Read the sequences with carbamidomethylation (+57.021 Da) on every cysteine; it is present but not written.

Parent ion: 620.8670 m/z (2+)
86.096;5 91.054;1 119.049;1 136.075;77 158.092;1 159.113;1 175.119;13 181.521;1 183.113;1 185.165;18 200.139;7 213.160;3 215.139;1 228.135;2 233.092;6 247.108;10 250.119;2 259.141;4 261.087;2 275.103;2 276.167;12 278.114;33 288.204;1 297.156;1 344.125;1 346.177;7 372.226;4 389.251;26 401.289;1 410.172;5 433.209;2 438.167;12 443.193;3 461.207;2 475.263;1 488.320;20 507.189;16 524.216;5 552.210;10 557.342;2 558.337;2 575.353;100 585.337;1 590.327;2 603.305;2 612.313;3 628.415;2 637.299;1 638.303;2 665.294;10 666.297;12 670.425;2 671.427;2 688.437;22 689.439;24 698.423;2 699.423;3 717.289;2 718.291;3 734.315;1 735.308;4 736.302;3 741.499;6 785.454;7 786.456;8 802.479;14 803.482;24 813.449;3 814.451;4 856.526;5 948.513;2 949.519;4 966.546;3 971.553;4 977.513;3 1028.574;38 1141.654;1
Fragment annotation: 175.119 = y1, 288.204 = y2, 401.289 = y3, 628.415 = y5, 741.499 = y6, 856.526 = y7, 971.553 = y8, 1028.574 = y9, 1141.654 = y10, 213.160 = b2, 158.092 = y1-NH3, 185.165 = a2, 86.096 = L/I immonium
Proposed peptides: {"VIGN[+0.9840]DLNLILR": 0.99}
Modified residues: deamidation on N4; Elemental formula: C55H97N15O17; Monoisotopic mass: 1239.7187 Da; Matched intensity: 15%; Bond coverage: 9 of 10; Protein match: ABC transporter B member 26 (KIW84_023056, A0A9D4YHW5); Taxon: Pisum sativum; Order taken from the database: N7-L8

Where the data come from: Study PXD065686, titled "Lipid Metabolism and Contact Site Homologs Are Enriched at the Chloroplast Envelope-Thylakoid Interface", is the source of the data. The sample was sourced from Lathyrus oleraceus. Recorded for this sample: material: chloroplast membrane fraction; extract: sucrose gradient membrane fraction, in-gel tryptic digest. The protease here was trypsin. Instrument for these spectra: Orbitrap Eclipse.